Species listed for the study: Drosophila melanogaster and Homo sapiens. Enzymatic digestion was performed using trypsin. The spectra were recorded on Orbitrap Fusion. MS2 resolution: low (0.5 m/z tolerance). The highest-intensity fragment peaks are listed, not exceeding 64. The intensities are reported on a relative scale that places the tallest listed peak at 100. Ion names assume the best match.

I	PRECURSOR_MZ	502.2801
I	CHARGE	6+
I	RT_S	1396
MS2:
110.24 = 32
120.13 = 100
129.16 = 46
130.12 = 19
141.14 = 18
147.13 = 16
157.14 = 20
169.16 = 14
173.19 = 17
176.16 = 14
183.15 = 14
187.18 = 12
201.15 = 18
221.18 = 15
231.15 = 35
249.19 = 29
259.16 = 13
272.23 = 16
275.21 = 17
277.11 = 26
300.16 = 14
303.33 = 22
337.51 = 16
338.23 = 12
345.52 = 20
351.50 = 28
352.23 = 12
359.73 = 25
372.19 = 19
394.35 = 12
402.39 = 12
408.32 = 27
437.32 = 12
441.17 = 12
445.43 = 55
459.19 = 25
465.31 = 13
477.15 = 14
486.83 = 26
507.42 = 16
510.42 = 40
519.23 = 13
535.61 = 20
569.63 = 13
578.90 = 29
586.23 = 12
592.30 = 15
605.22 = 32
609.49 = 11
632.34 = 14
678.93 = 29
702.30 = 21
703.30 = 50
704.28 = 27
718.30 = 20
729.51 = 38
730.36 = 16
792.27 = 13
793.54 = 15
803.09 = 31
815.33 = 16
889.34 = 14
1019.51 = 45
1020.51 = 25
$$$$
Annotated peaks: 147.13 [y1] | 275.21 [y2] | 1019.51 [y9] | 510.42 [y9++] | 578.90 [y10++] | 678.93 [y12++] | 729.51 [y13++] | 486.83 [y13+++] | 803.09 [y14++] | 277.11 [b2] | 477.15 [b4] | 703.30 [b13++] | 129.16 [y1-H2O] | 259.16 [b2-H2O] | 459.19 [b4-H2O] | 249.19 [a2] | 110.24 [immonium H] | 120.13 [immonium F] | 1020.51 [y9 isotope]
Call: EFLSPPANHGQLLFTSLHPVQGHILKK (confidence 90%)
Modified residues: none | Chemical formula: C140H218N38O36 | Monoisotopic mass: 3007.6396 Da | Error: -0.9 ppm | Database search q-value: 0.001 | Source protein: Integrator complex subunit 3 (IntS3, Q7PLS8) | Protein's organism: Drosophila melanogaster | Observed mass: 3007.637 Da | Stretches of unproven order: E1-F2, L3-S4, P5-L13, S16-L17, P19-L25